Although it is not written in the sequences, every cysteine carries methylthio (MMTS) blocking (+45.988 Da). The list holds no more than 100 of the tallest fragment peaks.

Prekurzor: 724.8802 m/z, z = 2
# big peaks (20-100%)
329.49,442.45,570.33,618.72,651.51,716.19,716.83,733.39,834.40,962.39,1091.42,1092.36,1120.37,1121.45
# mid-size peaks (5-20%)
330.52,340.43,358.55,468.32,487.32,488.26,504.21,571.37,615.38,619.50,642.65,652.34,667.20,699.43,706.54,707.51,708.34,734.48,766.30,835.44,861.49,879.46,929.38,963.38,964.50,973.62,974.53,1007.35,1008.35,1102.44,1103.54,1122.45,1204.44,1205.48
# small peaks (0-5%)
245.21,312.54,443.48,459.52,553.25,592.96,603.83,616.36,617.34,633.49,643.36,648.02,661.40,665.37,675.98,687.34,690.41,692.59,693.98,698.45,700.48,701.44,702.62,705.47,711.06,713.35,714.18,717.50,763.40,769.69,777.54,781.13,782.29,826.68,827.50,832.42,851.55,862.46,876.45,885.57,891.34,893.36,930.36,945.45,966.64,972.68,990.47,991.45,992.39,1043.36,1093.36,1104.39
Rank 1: FPIEQTYQIPGR (firm)
PTMs: none; Elemental formula: C67H101N17O19; Error: -0.1 ppm; Matched intensity: 66%; Bond coverage: 9 of 11; Source protein: Elongation factor Tu (BEMITA_LOCUS9145, A0A9P0F3I3); Protein positions: 266-277; Measured neutral mass: 1447.746 Da; Order not fixed by the main ion series: P10-R12
Ions assigned: [(245.21, "b2"), (329.49, "y3"), (442.45, "y4"), (443.48, "y4 M+1"), (487.32, "b4"), (488.26, "b4 M+1"), (553.25, "y5-NH3"), (570.33, "y5"), (571.37, "y5 M+1"), (615.38, "b5"), (616.36, "b5 M+1"), (651.51, "y11(2+)"), (716.19, "precursor-H2O(2+)"), (716.83, "precursor-NH3(2+)"), (733.39, "y6"), (734.48, "y6 M+1"), (834.40, "y7"), (835.44, "y7 M+1"), (879.46, "b7"), (945.45, "y8-NH3"), (962.39, "y8"), (963.38, "y8 M+1"), (990.47, "b8-NH3"), (1007.35, "b8"), (1008.35, "b8 M+1"), (1091.42, "y9"), (1092.36, "y9 M+1"), (1102.44, "b9-H2O"), (1120.37, "b9"), (1121.45, "b9 M+1"), (1204.44, "y10"), (1205.48, "y10 M+1")]

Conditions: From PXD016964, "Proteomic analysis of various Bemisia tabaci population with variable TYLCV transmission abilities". The sample was obtained from Bemisia tabaci. Experimental condition: material: whole adult insects; medium: cotton seedlings. Proteins were digested with trypsin. The data come from LTQ Orbitrap Velos. Fragment masses are of low resolution, good to about 0.5 m/z.